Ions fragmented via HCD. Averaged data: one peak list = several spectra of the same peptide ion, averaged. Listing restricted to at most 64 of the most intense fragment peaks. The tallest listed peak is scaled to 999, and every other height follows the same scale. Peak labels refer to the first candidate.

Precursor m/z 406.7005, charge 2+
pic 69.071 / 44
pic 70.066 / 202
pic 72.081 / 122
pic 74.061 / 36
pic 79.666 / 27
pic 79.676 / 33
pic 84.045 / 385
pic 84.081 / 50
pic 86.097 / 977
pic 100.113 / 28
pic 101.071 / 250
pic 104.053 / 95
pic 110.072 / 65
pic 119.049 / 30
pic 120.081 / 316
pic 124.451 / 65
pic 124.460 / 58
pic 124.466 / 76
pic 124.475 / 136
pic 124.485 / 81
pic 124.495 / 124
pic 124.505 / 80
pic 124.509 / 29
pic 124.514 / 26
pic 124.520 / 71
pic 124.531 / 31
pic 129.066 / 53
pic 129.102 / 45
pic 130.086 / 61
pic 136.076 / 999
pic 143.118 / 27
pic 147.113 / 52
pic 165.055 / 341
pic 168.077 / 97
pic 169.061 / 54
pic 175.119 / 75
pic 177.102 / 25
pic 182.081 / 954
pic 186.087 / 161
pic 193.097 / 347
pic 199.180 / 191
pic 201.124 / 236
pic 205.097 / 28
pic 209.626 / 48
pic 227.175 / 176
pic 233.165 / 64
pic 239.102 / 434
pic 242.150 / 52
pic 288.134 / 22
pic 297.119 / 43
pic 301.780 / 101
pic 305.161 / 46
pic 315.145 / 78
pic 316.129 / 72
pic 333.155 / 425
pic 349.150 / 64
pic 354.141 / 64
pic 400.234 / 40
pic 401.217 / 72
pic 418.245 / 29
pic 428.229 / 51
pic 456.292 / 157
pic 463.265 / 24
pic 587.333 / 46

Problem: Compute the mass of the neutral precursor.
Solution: The neutral mass is 811.386 Da, from (m/z − 1.00728) × 2.

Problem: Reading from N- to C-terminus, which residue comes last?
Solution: Y, tyrosine.

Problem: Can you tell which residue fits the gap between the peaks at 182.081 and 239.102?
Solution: Gap of 57.021 observed, consistent with residue mass 57.021 for glycine (G).

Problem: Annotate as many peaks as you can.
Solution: 182.081 (y1 +Y), 239.102 (y2 +G), 186.087 (b2 +QG), 333.155 (b3 +F), 349.150 (y3-H2O), 168.077 (b2-H2O), 169.061 (b2-NH3), 315.145 (b3-H2O), 316.129 (b3-NH3), 428.229 (b4-H2O), 101.071 (a1), 305.161 (a3), 177.102 (int(GF-CO)), 205.097 (int(GF)), 242.150 (int(IQ)), 84.045 (immonium Q-NH3), 86.097 (immonium L/I), 120.081 (immonium F), 136.076 (immonium Y)

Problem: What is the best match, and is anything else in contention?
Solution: {"QGFIQGY": 0.95}